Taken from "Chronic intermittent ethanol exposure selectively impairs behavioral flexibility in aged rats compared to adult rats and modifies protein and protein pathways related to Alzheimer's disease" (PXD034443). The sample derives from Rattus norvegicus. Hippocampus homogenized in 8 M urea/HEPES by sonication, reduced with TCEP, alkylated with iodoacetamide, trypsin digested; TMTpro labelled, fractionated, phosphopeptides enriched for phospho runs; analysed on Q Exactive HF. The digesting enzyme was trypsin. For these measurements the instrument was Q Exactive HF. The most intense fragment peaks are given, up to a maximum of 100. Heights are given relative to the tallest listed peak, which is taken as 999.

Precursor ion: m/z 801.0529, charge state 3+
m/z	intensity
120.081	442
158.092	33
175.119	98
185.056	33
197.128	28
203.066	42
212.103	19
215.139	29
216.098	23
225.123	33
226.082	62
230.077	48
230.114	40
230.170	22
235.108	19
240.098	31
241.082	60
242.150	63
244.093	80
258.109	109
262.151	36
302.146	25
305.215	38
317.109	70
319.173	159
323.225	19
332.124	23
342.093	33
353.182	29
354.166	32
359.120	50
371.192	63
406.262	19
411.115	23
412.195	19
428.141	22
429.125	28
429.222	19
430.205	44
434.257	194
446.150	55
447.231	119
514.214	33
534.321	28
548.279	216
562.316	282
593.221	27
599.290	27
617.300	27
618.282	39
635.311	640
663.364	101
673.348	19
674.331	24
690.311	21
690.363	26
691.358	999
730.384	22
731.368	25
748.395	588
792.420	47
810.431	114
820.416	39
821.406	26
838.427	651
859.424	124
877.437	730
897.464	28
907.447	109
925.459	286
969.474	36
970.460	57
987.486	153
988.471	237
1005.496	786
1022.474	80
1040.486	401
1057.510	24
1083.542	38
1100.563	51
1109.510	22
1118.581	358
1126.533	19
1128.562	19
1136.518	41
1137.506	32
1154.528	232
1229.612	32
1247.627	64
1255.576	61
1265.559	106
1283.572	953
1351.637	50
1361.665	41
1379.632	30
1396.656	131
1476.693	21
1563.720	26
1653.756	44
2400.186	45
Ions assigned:
175.119 y1 +R
262.151 y2 +S
319.173 y3 +G
447.231 y4 +Q
548.279 y5 +T
635.311 y6 +S
748.395 y7 +L
877.437 y8 +E
1005.496 y9 +Q
1118.581 y10 +L
1247.627 y11 +E
1361.665 y12 +N
1476.693 y13 +D
1563.720 y14 +S
434.257 b1 +[TMTpro]-E
562.316 b2 +Q
691.358 b3 +E
838.427 b4 +F
925.459 b5 +S
1040.486 b6 +D
1154.528 b7 +N
1283.572 b8 +E
1396.656 b9 +L
1653.756 b11 +QE
158.092 y1-NH3
302.146 y3-NH3
429.222 y4-H2O
430.205 y4-NH3
617.300 y6-H2O
618.282 y6-NH3
730.384 y7-H2O
731.368 y7-NH3
859.424 y8-H2O
987.486 y9-H2O
988.471 y9-NH3
1100.563 y10-H2O
1229.612 y11-H2O
673.348 b3-H2O
674.331 b3-NH3
820.416 b4-H2O
821.406 b4-NH3
907.447 b5-H2O
1022.474 b6-H2O
1136.518 b7-H2O
1137.506 b7-NH3
1265.559 b8-H2O
1379.632 b9-NH3
406.262 a1
534.321 a2
663.364 a3
810.431 a4
897.464 a5
1126.533 a7
1255.576 a8
185.056 internal SD-H2O
203.066 internal SD
212.103 internal TQ-H2O
216.098 internal NE-CO
226.082 internal NE-H2O
230.077 internal DN
230.114 internal TQ
235.108 internal FS
240.098 internal QE-H2O
242.150 internal LQ
244.093 internal NE
258.109 internal QE
317.109 internal SDN
353.182 internal ELQ-H2O
359.120 internal DNE
371.192 internal ELQ
446.150 internal SDNE
120.081 imm F
305.215 tag ion
Sequence: [TMTpro]-EQEFSDNELQELSTQGSR
Probability: 99%
Alternative assignments: n/a
Modifications: a TMTpro tag on the N-terminus | Elemental formula: C93[13C]7H158N26[15N]2O40 | Calculated mass: 2400.1366 Da | Error: +0.1 ppm | Intensity explained: 93% | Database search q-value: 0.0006 | From protein: Clusterin (Clu, P05371) | Protein positions: 22-39 | Protein's organism: Rattus norvegicus | Precursor neutral mass: 2400.137 Da | Specificity: one end was not made by the enzyme